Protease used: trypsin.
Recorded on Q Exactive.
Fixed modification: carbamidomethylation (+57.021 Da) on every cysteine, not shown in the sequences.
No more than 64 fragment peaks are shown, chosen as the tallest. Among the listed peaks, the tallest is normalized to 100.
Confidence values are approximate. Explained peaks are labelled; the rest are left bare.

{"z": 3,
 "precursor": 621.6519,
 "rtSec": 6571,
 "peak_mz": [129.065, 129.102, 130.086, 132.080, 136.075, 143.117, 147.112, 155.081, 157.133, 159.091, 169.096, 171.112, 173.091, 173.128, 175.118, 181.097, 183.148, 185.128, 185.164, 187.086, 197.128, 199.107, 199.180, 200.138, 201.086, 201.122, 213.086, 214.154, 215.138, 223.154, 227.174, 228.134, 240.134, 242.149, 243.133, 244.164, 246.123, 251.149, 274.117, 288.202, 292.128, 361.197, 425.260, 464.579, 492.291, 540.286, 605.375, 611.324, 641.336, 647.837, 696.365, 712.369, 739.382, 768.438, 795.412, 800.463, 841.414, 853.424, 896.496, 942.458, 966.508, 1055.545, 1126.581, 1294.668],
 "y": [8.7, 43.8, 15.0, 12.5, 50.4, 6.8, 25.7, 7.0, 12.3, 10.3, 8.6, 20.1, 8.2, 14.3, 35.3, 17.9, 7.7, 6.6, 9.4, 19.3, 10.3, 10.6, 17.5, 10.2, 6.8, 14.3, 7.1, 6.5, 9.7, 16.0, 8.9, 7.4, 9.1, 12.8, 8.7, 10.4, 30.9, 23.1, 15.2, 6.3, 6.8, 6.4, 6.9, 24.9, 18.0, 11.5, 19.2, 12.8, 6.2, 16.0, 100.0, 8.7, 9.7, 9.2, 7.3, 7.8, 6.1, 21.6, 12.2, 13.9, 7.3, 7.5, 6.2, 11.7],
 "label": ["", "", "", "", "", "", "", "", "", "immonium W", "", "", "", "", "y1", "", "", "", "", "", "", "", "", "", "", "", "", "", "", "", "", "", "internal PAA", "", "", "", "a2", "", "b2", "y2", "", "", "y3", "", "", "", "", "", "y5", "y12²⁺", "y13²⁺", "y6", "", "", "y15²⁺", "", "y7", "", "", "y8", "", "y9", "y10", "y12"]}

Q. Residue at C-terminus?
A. Arginine (R)

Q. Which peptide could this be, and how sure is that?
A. SWPTPPAALTEASEHLR
How sure: 99%

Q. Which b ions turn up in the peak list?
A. b2.

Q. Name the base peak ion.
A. Ion y13²⁺ is the peak at m/z 696.365: the last 13 residues (PPAALTEASEHLR), charge 2+.

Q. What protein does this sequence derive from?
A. Myosin Ic, paralog b (MYO1C, A0A671Y6T2), residues 870 to 886.

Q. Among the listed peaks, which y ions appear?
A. y1, y2, y3, y5, y6, y7, y8, y9, y10, y12, y13 and y15.